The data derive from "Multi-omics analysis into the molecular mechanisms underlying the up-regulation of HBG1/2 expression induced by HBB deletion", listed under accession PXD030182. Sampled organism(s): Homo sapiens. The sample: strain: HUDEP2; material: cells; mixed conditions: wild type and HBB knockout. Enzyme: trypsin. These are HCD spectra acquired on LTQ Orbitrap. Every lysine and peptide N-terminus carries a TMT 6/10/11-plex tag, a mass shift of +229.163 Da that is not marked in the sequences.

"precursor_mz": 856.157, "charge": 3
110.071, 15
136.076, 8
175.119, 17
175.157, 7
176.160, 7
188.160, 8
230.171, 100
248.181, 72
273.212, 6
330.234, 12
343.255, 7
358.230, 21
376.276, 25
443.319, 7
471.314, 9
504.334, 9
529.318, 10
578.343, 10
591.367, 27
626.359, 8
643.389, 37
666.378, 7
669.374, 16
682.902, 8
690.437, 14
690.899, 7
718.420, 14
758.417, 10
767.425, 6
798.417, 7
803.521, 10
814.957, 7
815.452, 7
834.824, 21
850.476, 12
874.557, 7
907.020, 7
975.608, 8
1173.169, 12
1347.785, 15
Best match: QLM[+15.9949]DEKPQFTALVSQK [almost certain]
Modified residues: oxidation on M3
Elemental formula: C106[13C]12H195N24[15N]3O33S
Matched intensity: 52%
Backbone bonds with an ion: 10 of 15
Observed mass: 2565.449 Da
Stretches of unproven order: M3-K6, P7-F9
Peak labels: whole tag (230.171) | a1 (330.234) | b1 (358.230) | y1 (376.276) | a2 (443.319) | b2 (471.314) | y2 (504.334) | y3 (591.367) | b4-CH4SO (669.374) | y4 (690.437) | b5-CH4SO (798.417) | y5 (803.521) | parent-CH4SO(3+) (834.824) | parent-NH3(3+) (850.476) | y6 (874.557) | y7 (975.608) | y10 (1347.785)